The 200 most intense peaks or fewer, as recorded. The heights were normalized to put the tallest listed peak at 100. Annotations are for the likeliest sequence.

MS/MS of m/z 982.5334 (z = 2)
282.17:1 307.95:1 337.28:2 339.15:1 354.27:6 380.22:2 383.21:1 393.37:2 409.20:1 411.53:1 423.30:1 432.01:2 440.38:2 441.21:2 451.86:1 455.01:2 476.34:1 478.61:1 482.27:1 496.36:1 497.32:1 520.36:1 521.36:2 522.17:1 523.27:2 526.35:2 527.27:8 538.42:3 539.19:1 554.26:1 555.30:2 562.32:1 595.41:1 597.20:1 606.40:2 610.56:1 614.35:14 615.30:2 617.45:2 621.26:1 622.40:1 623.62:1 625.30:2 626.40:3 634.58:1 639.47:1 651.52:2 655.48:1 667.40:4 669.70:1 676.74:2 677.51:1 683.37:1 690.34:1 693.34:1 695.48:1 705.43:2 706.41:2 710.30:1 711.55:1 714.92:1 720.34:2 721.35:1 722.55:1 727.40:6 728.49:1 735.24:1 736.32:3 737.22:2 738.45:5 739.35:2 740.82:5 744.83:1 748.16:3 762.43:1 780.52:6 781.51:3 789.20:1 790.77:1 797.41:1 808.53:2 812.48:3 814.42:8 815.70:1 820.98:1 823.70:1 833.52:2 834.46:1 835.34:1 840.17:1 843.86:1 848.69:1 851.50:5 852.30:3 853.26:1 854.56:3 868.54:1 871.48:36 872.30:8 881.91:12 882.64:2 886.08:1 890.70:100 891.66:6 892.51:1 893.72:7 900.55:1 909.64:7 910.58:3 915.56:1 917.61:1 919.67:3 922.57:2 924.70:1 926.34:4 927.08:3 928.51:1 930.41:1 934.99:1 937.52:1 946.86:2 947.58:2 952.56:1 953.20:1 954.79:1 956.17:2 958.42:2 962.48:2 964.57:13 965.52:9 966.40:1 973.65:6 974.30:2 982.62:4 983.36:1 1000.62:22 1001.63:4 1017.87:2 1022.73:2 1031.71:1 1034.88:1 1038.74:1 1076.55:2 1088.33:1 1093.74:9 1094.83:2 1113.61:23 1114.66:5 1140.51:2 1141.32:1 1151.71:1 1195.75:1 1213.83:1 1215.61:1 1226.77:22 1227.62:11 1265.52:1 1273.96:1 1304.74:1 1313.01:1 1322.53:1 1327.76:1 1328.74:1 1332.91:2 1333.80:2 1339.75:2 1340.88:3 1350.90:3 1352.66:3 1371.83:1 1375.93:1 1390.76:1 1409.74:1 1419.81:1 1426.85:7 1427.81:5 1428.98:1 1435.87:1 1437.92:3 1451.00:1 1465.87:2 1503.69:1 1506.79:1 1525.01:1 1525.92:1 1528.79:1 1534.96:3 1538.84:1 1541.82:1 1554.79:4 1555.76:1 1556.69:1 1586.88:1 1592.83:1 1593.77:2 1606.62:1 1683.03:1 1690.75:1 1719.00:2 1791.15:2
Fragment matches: 890.70 [y18²⁺]; 871.48 [y9]; 1113.61 [y11]; 1226.77 [y12]; 1000.62 [y10]; 614.35 [y6]; 964.57 [b10]; 881.91 [y18-H2O²⁺ or y18-NH3²⁺]; 1227.62 [y12 isotope]; 965.52 [b10 isotope]; 1093.74 [b11]; 872.30 [y9 isotope]; 814.42 [y8]; 527.27 [y5]; 1426.85 [y14]; 973.65 [precursor-H2O²⁺]; 727.40 [y7]; 1427.81 [y14 isotope]; 738.45 [b8]; 1114.66 [y11 isotope]; 851.50 [b9]; 1001.63 [y10 isotope]; 1554.79 [y15]; 1350.90 [b14]; 538.42 [b6]; 1437.92 [b15]; 833.52 [b9-H2O]; 521.36 [b6-NH3]; 1332.91 [b14-H2O]; 1339.75 [y13]; 625.30 [b7]; 1076.55 [b11-NH3]; 440.38 [y4]; 615.30 [y6 isotope]; 1094.83 [b11 isotope]; 739.35 [b8 isotope]; 1555.76 [y15 isotope]; 728.49 [y7 isotope]
ID: LAPGAQSLLLEGSLSSGHAR 0.99
Formula: C84H142N26O28 | Precursor mass error: +1.8 ppm | Intensity explained: 59% | Backbone bonds with an ion: 13 of 19 | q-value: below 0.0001 | Order not fixed by the main ion series: L1-A2, P3-A5, G17-R20

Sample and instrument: This one is from Cutibacterium granulosum DSM 20700. The proteins had been digested by trypsin. MS/MS on Orbitrap Fusion Lumos, fragmentation by CID. Fragment masses are of low resolution, good to about 0.5 m/z.